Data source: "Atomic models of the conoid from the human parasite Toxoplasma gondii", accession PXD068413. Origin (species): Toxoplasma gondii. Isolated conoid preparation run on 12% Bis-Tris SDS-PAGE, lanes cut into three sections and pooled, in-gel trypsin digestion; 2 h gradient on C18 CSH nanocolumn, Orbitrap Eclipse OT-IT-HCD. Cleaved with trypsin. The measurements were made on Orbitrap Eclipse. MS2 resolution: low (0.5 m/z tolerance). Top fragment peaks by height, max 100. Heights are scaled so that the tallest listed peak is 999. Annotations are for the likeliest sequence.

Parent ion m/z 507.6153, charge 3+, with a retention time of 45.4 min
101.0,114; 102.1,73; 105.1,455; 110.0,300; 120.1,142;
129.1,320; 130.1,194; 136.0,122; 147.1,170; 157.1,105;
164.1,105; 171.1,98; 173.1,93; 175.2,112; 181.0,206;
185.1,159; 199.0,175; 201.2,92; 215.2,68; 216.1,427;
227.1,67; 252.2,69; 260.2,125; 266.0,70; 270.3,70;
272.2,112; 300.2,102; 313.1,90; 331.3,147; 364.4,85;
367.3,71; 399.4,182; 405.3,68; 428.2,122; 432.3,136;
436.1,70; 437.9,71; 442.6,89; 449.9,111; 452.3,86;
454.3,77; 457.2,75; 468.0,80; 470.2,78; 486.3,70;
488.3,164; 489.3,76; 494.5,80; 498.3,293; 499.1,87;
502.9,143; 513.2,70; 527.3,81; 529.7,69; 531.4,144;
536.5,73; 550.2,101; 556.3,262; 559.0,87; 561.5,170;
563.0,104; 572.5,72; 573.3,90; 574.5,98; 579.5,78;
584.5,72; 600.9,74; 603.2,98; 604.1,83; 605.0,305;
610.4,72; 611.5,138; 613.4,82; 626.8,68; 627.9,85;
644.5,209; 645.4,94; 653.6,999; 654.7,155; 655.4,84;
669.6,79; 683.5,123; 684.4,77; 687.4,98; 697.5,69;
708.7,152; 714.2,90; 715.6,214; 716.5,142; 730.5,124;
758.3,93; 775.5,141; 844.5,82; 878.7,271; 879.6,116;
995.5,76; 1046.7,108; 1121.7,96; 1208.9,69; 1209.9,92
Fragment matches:
147.1: y1 +K
260.2: y2 +L
331.3: y3 +A
432.3: y4 +T
531.4: y5 +V
644.5: y6 +L
715.6: y7 +A
878.7: y8 +Y
1121.7: y10 +DK
561.5: y10 2+
1208.9: y11 +S
605.0: y11 2+
653.6: y12 2+ +P
436.1: y12 3+
216.1: b2 +SQ
313.1: b3 +P
129.1: y1-H2O
199.0: b2-NH3
498.3: b5-NH3
536.5: b10-H2O 2+
136.0: imm Y
499.1: b5-NH3 iso1
645.4: y6 iso1
879.6: y8 iso1
Top hit: SQPSDKYALVTALK
Certainty: high
Chemical formula: C68H113N17O22; Calculated mass: 1519.8246 Da; Precursor mass error: -0.4 ppm; Explained intensity: 37%; Backbone bonds with an ion: 11 of 13; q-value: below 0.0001; Taxon: Toxoplasma gondii; Stretches of unproven order: S1-Q2, D5-K6